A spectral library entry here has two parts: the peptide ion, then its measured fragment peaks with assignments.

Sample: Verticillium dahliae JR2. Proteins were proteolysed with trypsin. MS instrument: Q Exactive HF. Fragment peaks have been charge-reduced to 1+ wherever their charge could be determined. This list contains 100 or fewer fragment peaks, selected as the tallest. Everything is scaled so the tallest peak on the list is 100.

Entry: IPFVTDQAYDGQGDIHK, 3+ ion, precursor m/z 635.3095
134.118	3	?
136.076	100	immonium Y
143.118	6	?
147.113	14	y1
156.077	5	?
157.134	14	?
171.077	18	?
171.113	3	?
173.093	4	?
183.113	2	?
183.150	6	a2
185.129	5	?
186.089	5	int(GQ)
189.088	4	?
196.003	3	?
197.128	5	?
199.181	3	?
201.086	3	?
207.113	4	?
211.144	11	b2
213.875	3	?
214.155	3	?
217.133	14	int(PF-CO)
218.151	10	?
219.150	6	int(FV-CO)
228.135	3	?
229.119	3	int(DI)
242.114	23	?
242.149	4	?
244.094	3	int(DQ)
245.129	27	int(PF)
247.143	5	int(FV)
251.149	7	int(IH)
260.125	11	?
266.162	13	y2-H2O
270.106	3	?
279.098	12	int(YD)
284.172	26	y2
299.139	15	?
315.132	3	int(DQA)
327.132	5	int(TDQ-H2O)
331.237	5	?
344.197	20	int(PFV)
345.142	4	int(TDQ)
358.212	6	b3
397.258	13	y3
416.177	5	int(TDQA)
427.233	5	?
441.210	3	?
445.244	4	int(PFVT)
457.286	4	b4
541.373	10	?
558.332	3	b5
560.270	14	int(PFVTD)
569.307	27	y5
599.388	5	?
673.354	13	b6
677.357	4	?
688.344	13	?
690.379	20	?
697.347	3	?
723.308	4	?
725.308	3	?
726.448	20	?
731.361	4	?
754.385	53	y7
759.374	20	?
760.366	5	?
801.418	21	b7
802.410	14	?
839.532	5	?
840.530	6	?
844.424	3	?
851.401	4	y8-H2O
869.411	60	y8
872.452	19	b8
910.570	13	?
911.572	14	?
1032.472	33	y9
1088.518	13	?
1335.805	4	?
Estimated confidence: 99%

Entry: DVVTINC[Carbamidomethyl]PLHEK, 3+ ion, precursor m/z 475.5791
110.072	17	immonium H
115.533	1	?
120.081	6	?
127.087	9	?
128.107	6	?
129.102	13	y1-H2O
130.049	1	?
130.086	5	y1-NH3
132.077	6	?
133.044	2	immonium C(cam)
136.076	11	?
141.102	2	?
142.086	12	?
143.118	3	?
147.113	8	y1
157.135	1	?
159.091	3	?
167.054	1	?
169.097	8	?
169.134	2	?
170.082	2	?
171.149	11	int(VV-CO)
173.129	14	int(VT-CO)
175.119	7	?
183.113	8	int(VT-H2O)
185.166	2	?
187.108	100	a2
187.145	34	int(TI-CO)
197.128	4	int(TI-H2O)
199.110	2	?
199.144	3	int(VV)
199.181	5	?
201.124	12	int(VT)
215.103	18	b2
215.139	9	int(TI)
217.081	2	?
222.483	2	?
228.134	5	int(IN)
258.144	5	y2-H2O
267.109	6	int(HE)
275.081	3	int(NC[Carbamidomethyl])
276.157	3	y2
279.627	1	?
296.197	4	?
303.174	2	y5-H2O++
329.183	2	int(TIN)
335.168	2	?
388.164	2	int(INC[Carbamidomethyl])
400.230	11	?
413.215	14	y3
457.807	2	?
477.248	2	int(PLHE)
563.294	12	?
622.276	3	?
623.355	27	y5
652.417	2	?
766.355	2	y6-NH3
783.379	10	y6
880.396	3	y7-NH3
897.428	37	y7
968.474	2	?
1001.455	1	?
1010.502	10	y8
1111.555	3	y9
1134.069	1	?
1348.411	1	?
Estimated confidence: 99%